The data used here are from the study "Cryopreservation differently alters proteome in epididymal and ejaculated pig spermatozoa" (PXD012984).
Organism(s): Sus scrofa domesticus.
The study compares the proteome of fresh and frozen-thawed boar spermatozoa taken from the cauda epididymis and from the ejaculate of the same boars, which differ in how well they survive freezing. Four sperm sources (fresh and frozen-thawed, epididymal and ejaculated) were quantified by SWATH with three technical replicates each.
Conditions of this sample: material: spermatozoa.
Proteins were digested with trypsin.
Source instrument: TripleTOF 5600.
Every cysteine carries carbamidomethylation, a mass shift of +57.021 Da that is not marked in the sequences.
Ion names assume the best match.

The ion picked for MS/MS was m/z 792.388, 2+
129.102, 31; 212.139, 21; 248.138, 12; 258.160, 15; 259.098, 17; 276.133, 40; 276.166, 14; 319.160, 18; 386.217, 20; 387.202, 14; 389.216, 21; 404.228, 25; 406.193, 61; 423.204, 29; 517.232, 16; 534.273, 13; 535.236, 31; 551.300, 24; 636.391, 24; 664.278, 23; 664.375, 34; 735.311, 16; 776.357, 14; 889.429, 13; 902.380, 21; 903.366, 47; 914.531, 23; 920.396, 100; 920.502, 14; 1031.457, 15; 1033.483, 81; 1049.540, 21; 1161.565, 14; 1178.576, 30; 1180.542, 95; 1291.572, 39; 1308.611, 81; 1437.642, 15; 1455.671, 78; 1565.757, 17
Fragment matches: y1-H2O (129.102); internal FQ-CO (248.138); b2-H2O (258.160); internal FQ (276.133); b2 (276.166); y3 (319.160); b3-H2O (386.217); b3-NH3 (387.202); internal QFI (389.216); b3 (404.228); y4 (406.193); internal FQF (423.204); y5-H2O (517.232); b4-NH3 (534.273); y5 (535.236); b4 (551.300); y6 (664.278); b5 (664.375); y7 (735.311); y9-H2O (902.380); y9-NH3 (903.366); y9 (920.396); b8 (920.502); y10 (1033.483); b9 (1049.540); b10-NH3 (1161.565); b10 (1178.576); y11 (1180.542); y12-NH3 (1291.572); y12 (1308.611); b13 (1437.642); y13 (1455.671)
Ranking:
* KFQFIQGAEESGDK | near certain, 99%
Modifications: none; Molecular formula: C70H106N18O24; Calculated monoisotopic mass: 1582.7627 Da; Intensity explained: 88%; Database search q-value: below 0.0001; Neutral mass: 1582.761 Da; Order taken from the database: Q6-G7, G12-D13